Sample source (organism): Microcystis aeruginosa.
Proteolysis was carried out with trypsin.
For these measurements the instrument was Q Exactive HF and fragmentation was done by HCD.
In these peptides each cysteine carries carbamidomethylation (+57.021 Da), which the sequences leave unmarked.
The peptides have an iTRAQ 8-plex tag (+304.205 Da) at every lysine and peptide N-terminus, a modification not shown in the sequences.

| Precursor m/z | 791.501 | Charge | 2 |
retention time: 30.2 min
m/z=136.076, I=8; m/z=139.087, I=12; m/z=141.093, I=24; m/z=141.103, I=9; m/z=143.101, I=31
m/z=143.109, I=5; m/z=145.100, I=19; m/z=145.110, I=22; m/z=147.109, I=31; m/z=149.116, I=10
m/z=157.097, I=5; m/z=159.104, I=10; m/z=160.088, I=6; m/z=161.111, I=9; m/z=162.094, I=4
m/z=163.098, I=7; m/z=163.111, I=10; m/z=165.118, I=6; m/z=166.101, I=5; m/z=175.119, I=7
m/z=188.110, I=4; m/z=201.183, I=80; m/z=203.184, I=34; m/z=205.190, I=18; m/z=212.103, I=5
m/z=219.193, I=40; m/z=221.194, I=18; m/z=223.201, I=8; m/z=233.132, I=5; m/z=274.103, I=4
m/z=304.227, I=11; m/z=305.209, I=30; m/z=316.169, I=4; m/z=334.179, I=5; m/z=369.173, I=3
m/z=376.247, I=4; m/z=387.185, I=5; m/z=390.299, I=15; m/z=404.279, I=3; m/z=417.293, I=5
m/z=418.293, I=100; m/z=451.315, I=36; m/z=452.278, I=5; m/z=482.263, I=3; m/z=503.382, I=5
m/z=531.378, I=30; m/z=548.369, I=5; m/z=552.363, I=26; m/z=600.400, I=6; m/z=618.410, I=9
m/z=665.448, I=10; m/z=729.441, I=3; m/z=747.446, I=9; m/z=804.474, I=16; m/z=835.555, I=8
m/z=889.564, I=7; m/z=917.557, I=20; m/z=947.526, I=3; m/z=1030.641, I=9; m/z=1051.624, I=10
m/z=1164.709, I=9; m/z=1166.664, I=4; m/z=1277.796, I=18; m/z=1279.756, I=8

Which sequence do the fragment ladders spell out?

Precursor (2+) at m/z 791.501: neutral mass 1580.987 Da.

In the y series, reading runs from the C-terminus and begins at water plus a proton (19.018):
y1 451.315: +432.297 = K(+304.21)
y2 552.363: +101.048 = T
y3 665.448: +113.085 = L/I
y5 835.555: +170.107 = a gap, perhaps A + V, or G + L/I
y7 1051.624: +216.069 = a gap, perhaps D + T, or E + S
y8 1164.709: +113.085 = L/I
End of the y ladder to MH+: 417.29 = L/I with the terminal +304.21

Beginning at a proton (1.007), read the b ions from the N-terminus:
b1 418.293: +417.286 = L/I with the terminal +304.21
b2 531.378: +113.085 = L/I
b3 618.410: +87.032 = S
b4 747.446: +129.036 = E
b5 804.474: +57.028 = G
b6 917.557: +113.083 = L/I
b7 1030.641: +113.084 = L/I
Mass difference, last b ion to MH+ minus H2O: 533.34 = a gap, perhaps K(+304.21) + T

Assigned peptide LISEGLITK, theoretical mass 1580.996 Da. The masses do not tell L from I, so that choice is not read from the ladders.

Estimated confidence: very strong, 99%
Matched peaks:
mz,ion
274.103,SEG internal
305.209,intact tag
387.185,ISEG internal
390.299,a1
418.293,b1
451.315,y1
503.382,a2
531.378,b2
552.363,y2
600.400,b3-H2O
618.410,b3
665.448,y3
729.441,b4-H2O
747.446,b4
804.474,b5
835.555,y5
889.564,a6
917.557,b6
1030.641,b7
1051.624,y7
1164.709,y8